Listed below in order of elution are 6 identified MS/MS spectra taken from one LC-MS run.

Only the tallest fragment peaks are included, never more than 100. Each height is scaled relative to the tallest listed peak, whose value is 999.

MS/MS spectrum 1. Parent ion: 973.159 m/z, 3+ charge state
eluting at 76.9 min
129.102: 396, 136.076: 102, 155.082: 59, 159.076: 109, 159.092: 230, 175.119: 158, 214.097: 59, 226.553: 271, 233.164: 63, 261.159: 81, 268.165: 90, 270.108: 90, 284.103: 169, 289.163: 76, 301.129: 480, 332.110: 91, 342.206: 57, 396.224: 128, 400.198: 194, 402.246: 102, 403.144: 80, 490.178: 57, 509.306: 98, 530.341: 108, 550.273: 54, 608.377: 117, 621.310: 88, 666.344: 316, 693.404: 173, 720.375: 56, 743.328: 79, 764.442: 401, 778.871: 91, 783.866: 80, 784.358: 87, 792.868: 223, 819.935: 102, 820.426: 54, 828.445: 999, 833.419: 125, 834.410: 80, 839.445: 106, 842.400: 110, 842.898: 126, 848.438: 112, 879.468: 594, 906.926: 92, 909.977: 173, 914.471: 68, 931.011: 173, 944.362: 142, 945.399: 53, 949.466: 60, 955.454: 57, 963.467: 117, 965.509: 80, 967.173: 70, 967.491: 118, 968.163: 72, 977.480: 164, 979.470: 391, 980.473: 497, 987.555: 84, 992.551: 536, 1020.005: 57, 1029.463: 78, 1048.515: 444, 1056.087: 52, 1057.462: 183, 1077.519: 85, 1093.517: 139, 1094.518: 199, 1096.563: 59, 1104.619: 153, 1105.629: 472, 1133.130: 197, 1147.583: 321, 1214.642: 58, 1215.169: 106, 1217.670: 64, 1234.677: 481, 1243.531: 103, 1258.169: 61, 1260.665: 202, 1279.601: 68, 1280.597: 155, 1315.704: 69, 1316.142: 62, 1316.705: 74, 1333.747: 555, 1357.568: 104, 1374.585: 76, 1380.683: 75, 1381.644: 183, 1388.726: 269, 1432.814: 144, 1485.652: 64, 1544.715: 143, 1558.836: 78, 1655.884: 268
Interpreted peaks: {"175.119": "y1 +R", "289.163": "y2 +N", "402.246": "y3 +L", "530.341": "y4 +K", "693.404": "y5 +Y", "764.442": "y6 +A", "879.468": "y7 +D", "992.551": "y8 +L", "1105.629": "y9 +L", "1234.677": "y10 +E", "1333.747": "y11 +V", "1432.814": "y12 +V", "931.011": "y16²⁺", "987.555": "y17²⁺ +I", "1056.087": "y18²⁺ +H", "1104.619": "y19²⁺ +P", "1133.130": "y20²⁺ +G", "1214.642": "y21²⁺ +Y", "1258.169": "y22²⁺ +S", "159.076": "b2 +AS", "403.144": "b4 +ED", "490.178": "b5 +S", "944.362": "b9", "1057.462": "b10 +I", "1243.531": "b12 +GE", "1357.568": "b13 +N", "1485.652": "b14 +K", "743.328": "b14²⁺", "792.868": "b15²⁺ +V", "842.400": "b16²⁺ +V", "906.926": "b17²⁺ +E", "963.467": "b18²⁺ +L", "1020.005": "b19²⁺ +L", "1077.519": "b20²⁺ +D", "1316.705": "y11-NH3", "270.108": "b3-H2O", "783.866": "b15-H2O²⁺", "784.358": "b15-NH3²⁺", "1029.463": "a10", "967.491": "parent-NH3³⁺", "155.082": "int GP", "332.110": "int SED", "136.076": "Y immonium", "842.898": "b16²⁺ 13C"}
Putative peptide: ASEDSYGPHIGENKVVELLDAYKLNR [99%]
Calculated mass: 2916.4618 Da
Protein: PAS domain S-box (Ferpe_1899, H9UEK5)
Residues: 314-339
Taxon: Fervidobacterium pennivorans
Observed mass: 2916.455 Da
Likely interfering peptide: WNVYTWNPSEPTGYTK/2 at m/z 971.95, with b2 301.129, b3 400.198, y6 666.344, y9 979.470, y10 1093.517, y11 1279.601

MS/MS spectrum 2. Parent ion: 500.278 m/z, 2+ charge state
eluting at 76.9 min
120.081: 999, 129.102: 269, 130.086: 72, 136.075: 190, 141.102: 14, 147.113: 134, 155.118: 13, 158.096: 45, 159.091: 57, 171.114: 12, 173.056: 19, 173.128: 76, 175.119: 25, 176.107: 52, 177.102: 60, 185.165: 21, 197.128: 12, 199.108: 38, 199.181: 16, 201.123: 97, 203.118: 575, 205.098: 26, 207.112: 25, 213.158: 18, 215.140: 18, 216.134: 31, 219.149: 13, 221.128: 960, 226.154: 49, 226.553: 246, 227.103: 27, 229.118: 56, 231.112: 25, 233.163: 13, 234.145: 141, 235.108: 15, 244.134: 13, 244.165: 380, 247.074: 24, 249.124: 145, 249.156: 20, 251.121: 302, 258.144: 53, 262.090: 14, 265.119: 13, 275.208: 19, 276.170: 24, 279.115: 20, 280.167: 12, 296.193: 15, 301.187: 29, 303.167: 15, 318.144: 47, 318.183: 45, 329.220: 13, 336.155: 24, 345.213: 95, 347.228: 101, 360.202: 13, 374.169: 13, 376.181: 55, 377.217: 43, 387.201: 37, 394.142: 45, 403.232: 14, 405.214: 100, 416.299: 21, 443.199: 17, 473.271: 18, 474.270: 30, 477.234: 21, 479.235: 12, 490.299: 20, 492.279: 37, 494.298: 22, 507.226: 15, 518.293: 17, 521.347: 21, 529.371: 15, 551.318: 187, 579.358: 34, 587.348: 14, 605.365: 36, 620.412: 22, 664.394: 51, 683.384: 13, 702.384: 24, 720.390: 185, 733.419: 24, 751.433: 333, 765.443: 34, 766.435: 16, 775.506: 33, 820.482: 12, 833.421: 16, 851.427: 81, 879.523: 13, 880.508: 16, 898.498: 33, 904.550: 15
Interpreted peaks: {"147.113": "y1 +K", "234.145": "y2 +S", "347.228": "y3 +L", "494.298": "y4 +F", "551.318": "y5 +G", "664.394": "y6 +I", "751.433": "y7 +S", "898.498": "y8 +F", "249.124": "b2 +TF", "336.155": "b3 +S", "129.102": "y1-H2O", "130.086": "y1-NH3", "216.134": "y2-H2O", "329.220": "y3-H2O", "733.419": "y7-H2O", "231.112": "b2-H2O", "318.144": "b3-H2O", "221.128": "a2", "171.114": "int IG", "173.128": "int SI-CO", "177.102": "int GF-CO", "201.123": "int SI", "205.098": "int GF", "207.112": "int FS-CO", "235.108": "int FS", "258.144": "int SIG", "318.183": "int IGF", "405.214": "int FSIG", "120.081": "F immonium"}
Putative peptide: TFSIGFLSK [99%]
Calculated mass: 998.5437 Da
Protein: ATPase component of various ABC-type transport systems with duplicated ATPase domain (Ferpe_0405, H9UAK2)
Residues: 22-30
Taxon: Fervidobacterium pennivorans
Observed mass: 998.541 Da
Likely interfering peptide: FMDLFTPK/2 at m/z 499.75, with y2 244.165, b2 279.115, y3 345.213, b3 394.142, y4 492.279, b4 507.226, y5 605.365, y6 720.390, y7 851.427

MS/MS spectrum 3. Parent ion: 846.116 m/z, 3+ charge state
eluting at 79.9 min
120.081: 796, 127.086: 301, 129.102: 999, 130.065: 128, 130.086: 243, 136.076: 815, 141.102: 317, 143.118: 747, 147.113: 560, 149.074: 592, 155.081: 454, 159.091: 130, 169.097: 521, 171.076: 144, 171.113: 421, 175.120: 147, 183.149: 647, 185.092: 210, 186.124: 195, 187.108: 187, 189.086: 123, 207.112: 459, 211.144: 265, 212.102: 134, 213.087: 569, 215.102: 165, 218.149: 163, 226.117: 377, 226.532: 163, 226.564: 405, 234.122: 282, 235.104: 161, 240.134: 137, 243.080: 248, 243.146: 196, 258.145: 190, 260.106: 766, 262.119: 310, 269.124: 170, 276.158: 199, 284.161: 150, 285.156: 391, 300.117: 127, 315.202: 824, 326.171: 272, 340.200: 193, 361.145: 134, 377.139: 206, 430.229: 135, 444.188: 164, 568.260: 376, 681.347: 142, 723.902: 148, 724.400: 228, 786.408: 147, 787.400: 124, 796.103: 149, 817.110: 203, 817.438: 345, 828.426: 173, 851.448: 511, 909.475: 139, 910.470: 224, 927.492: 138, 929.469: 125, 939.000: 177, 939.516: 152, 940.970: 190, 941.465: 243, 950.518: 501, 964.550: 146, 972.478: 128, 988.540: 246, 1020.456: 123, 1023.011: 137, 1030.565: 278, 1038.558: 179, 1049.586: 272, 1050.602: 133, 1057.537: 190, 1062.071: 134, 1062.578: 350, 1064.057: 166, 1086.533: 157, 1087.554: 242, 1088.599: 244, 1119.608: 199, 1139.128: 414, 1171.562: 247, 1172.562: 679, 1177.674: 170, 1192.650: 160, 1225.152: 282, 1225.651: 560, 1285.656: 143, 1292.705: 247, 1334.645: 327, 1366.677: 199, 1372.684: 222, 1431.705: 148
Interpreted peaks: {"147.113": "y1 +K", "276.158": "y2 +E", "568.260": "y4 +YE", "681.347": "y5 +I", "851.448": "y7 +GL", "950.518": "y8 +V", "1049.586": "y9 +V", "1177.674": "y10 +K", "1292.705": "y11 +D", "939.000": "y16²⁺", "988.540": "y17²⁺ +V", "1088.599": "y19²⁺ +TV", "1139.128": "y20²⁺ +T", "260.106": "b2 +MQ", "129.102": "y1-H2O", "130.086": "y1-NH3", "258.145": "y2-H2O", "243.080": "b2-NH3", "444.188": "b4-H2O", "430.229": "int QTTV", "136.076": "Y immonium"}
Putative peptide: MQTTVVNKDNIDKVVGLIYEEK [99%]
Calculated mass: 2535.3254 Da
Protein: 2-C-methyl-D-erythritol 2,4-cyclodiphosphate synthase (ispF, H9U9N6)
Residues: 1-22
Taxon: Fervidobacterium pennivorans
Observed mass: 2535.326 Da

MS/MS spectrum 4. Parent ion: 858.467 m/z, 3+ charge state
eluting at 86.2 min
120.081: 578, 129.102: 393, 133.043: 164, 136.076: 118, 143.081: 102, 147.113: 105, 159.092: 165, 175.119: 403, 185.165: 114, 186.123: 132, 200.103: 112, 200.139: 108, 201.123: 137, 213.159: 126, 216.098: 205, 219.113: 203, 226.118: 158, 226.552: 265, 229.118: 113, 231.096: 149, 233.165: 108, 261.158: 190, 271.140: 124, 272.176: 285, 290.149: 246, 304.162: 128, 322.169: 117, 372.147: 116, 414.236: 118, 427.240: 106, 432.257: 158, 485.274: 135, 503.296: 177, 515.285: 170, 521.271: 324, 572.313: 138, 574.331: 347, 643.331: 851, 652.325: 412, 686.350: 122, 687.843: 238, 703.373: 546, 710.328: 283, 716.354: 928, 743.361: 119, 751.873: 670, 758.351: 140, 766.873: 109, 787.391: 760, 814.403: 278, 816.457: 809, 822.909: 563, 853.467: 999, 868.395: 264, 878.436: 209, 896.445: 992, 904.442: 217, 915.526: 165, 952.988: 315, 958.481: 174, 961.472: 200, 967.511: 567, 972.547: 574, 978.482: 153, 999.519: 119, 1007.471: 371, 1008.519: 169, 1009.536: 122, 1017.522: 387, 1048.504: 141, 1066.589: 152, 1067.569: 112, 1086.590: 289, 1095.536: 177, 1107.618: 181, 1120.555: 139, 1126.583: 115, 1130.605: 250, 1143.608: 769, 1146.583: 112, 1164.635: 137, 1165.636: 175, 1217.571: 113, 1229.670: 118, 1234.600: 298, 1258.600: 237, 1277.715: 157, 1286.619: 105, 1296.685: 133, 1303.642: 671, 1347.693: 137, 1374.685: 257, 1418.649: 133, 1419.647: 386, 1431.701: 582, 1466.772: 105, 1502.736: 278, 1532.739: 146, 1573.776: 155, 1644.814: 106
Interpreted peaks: {"175.119": "y1 +R", "643.331": "y5", "322.169": "y5²⁺", "853.467": "y7 +PL", "427.240": "y7²⁺", "967.511": "y8 +N", "1066.589": "y9 +V", "1466.772": "y13", "1165.636": "y22²⁺", "1107.618": "b12", "1164.635": "b13 +G", "1277.715": "b14 +I", "226.118": "b3-H2O", "136.076": "Y immonium"}
Putative peptide: GSVGSSLVAHLVGITEVNPLPAHYR [90%]
Calculated mass: 2572.3762 Da
Protein: DNA polymerase III PolC-type (polC, H9UEM6)
Residues: 844-868
Taxon: Fervidobacterium pennivorans
Observed mass: 2572.379 Da

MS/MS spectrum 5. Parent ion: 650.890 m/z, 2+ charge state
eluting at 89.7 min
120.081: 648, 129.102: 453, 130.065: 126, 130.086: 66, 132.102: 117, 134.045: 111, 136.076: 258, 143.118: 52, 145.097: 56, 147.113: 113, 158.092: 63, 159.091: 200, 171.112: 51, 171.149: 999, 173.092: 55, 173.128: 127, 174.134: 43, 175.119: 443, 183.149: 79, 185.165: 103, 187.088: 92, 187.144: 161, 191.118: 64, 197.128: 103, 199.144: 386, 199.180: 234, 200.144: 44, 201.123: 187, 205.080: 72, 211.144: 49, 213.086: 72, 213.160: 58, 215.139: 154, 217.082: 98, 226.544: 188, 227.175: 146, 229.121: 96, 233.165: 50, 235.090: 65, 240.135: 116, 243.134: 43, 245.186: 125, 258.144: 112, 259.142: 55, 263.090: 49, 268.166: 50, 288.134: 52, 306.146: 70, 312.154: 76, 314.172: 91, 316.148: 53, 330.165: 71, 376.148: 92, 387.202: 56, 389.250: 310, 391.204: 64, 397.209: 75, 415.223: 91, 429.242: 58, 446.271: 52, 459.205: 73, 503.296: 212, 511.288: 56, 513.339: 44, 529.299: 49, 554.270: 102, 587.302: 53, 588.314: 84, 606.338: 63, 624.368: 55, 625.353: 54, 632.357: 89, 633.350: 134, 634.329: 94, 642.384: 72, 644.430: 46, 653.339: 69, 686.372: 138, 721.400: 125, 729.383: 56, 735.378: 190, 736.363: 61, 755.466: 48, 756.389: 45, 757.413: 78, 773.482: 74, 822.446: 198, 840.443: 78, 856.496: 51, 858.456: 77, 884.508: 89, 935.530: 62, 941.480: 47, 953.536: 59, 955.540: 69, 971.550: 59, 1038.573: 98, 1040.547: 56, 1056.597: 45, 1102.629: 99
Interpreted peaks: {"132.102": "y1 +L", "245.186": "y2 +L", "644.430": "y6", "773.482": "y7 +E", "1102.629": "y10 +DTI", "199.144": "b2 +VV", "314.172": "b3 +D", "415.223": "b4 +T", "884.508": "b8", "955.540": "b9 +A", "1056.597": "b10 +T", "227.175": "y2-H2O", "755.466": "y7-H2O", "397.209": "b4-H2O", "1038.573": "b10-H2O", "171.149": "a2", "642.384": "parent-NH3²⁺", "312.154": "int DTI-H2O", "316.148": "int VDT", "330.165": "int DTI"}
Putative peptide: VVDTIEKVATLL [99%]
Calculated mass: 1299.7650 Da
Protein: Glyceraldehyde-3-phosphate dehydrogenase (Ferpe_0274, H9UA72)
Residues: 321-332
Taxon: Fervidobacterium pennivorans
Observed mass: 1299.765 Da

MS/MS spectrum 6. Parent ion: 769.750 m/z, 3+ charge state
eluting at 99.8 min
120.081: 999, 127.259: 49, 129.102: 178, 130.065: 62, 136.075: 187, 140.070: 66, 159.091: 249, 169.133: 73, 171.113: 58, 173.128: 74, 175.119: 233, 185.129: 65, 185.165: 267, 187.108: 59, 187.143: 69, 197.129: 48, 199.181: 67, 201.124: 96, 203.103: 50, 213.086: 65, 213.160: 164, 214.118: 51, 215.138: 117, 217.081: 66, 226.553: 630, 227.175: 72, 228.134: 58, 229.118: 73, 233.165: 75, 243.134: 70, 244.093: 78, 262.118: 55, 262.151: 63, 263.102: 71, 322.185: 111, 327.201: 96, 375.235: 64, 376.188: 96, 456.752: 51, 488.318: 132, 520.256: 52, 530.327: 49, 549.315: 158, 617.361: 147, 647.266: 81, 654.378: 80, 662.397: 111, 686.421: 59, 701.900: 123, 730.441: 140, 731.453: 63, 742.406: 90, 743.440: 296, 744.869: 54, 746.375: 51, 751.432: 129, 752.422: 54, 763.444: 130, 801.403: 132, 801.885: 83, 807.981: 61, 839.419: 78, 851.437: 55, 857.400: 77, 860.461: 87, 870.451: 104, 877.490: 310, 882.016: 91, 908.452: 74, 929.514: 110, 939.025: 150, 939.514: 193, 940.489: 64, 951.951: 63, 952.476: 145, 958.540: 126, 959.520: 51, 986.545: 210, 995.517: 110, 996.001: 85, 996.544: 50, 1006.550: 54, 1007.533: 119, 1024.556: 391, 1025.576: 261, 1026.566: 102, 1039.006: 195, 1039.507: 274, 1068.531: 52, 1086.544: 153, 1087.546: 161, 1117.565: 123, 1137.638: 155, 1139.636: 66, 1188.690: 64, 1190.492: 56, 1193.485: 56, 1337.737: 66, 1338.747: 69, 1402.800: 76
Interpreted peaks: {"175.119": "y1 +R", "322.185": "y2 +F", "549.315": "y4 +NI", "662.397": "y5 +L", "763.444": "y6 +T", "877.490": "y7 +N", "1024.556": "y8 +F", "1137.638": "y9 +L", "213.160": "b2 +VL", "327.201": "b3 +N", "857.400": "b8", "860.461": "y7-NH3", "1006.550": "y8-H2O", "1007.533": "y8-NH3", "952.476": "b9-H2O", "1039.507": "b10-H2O", "185.165": "a2", "120.081": "F immonium"}
Putative peptide: VLNEANESISLLFNTLNIFR [99%]
Calculated mass: 2306.2270 Da
Protein: Diguanylate cyclase (GGDEF) domain-containing protein (Ferpe_0872, H9UBU3)
Residues: 271-290
Taxon: Fervidobacterium pennivorans
Observed mass: 2306.228 Da

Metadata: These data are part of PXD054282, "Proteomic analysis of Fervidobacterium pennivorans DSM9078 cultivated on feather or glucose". Sample organism: Fervidobacterium pennivorans DSM 9078. The study asks which enzymes the thermophilic anaerobe Fervidobacterium pennivorans DSM 9078 uses to degrade chicken feather keratin. Cells were grown with feather or glucose as the sole carbon source, and both the cellular proteome and the exoproteome were analysed by label-free shotgun proteomics. Proteins were digested with trypsin. The instrument in this experiment was Orbitrap Exploris 480.